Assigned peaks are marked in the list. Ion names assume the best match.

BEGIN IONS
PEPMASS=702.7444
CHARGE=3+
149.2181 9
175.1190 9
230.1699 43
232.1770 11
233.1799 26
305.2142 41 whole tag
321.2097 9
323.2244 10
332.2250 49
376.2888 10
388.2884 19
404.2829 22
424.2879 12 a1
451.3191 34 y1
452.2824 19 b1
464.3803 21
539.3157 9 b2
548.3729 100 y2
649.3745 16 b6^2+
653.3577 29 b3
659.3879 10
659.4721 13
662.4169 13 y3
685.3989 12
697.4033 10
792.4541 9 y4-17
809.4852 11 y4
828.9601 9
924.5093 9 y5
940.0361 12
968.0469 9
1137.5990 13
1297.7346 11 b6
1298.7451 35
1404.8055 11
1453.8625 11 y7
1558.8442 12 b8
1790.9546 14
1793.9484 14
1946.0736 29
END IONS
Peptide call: [TMTpro]-FSNPK[TMTpro]DFNPK[TMTpro]
Match confidence: 99%
Modified residues: a TMTpro tag on the N-terminus, a TMTpro tag on K5 and a TMTpro tag on K10
Elemental formula: C79[13C]21H155N17[15N]6O25
Theoretical neutral mass: 2105.2091 Da
Backbone bonds with an ion: 8 of 9
Observed mass: 2105.211 Da
Peptide ends: one end was not made by the enzyme

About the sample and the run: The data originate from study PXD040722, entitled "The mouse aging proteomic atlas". Organism of origin: Mus musculus. Recorded for this sample: strain: C57BL/6J; genotype: wild type; mixed in run: ages 6, 15, 24 and 30 months. The digest was prepared with trypsin. What were the spectra measured on? Orbitrap Fusion Lumos.